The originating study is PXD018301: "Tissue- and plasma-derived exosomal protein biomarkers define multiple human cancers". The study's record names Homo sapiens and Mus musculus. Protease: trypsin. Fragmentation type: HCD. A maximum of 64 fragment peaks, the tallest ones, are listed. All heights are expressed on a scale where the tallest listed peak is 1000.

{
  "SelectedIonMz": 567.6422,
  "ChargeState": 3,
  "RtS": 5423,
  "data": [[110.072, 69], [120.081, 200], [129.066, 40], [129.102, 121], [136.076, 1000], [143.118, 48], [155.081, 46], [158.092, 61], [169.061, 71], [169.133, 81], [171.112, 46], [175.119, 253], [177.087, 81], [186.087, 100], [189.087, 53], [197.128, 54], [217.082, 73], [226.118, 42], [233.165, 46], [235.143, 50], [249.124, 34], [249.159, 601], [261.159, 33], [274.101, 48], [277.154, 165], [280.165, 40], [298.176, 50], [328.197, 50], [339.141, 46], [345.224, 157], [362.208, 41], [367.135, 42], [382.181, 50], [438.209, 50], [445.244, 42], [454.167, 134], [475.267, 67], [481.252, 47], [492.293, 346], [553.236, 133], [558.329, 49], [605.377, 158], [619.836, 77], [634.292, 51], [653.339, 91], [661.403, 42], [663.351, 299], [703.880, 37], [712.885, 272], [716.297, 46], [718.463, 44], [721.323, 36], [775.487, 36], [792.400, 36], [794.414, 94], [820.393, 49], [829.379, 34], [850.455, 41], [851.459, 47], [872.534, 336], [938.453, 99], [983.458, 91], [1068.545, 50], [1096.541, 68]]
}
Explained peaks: imm H = 110.072, imm F = 120.081, imm Y = 136.076, GL-CO internal = 143.118, PG internal = 155.081, y1-NH3 = 158.092, GL internal = 171.112, y1 = 175.119, IF-CO internal = 233.165, a2 = 249.159, IF internal = 261.159, b2 = 277.154, y3-NH3 = 328.197, SGH[Carbamidomethyl] internal = 339.141, y3 = 345.224, GH[Carbamidomethyl]D internal = 367.135, VSGH[Carbamidomethyl] internal = 438.209, b4-H2O = 445.244, SGH[Carbamidomethyl]D internal = 454.167, y4-NH3 = 475.267, y4 = 492.293, y5 = 605.377, y11++ = 619.836, y12++ = 663.351, y13-H2O++ = 703.880, y13++ = 712.885, y6 = 718.463, y7 = 775.487, y14++ = 794.414, b7 = 829.379, y8 = 872.534, b9 = 983.458, a10 = 1068.545, b10 = 1096.541
Putative IDs: {"LYVSGH[Carbamidomethyl]DPGLIFGIR": "low", "LYVSGHD[Carbamidomethyl]PGLIFGIR": "very low"}
Too few site-determining ions to place the modification firmly.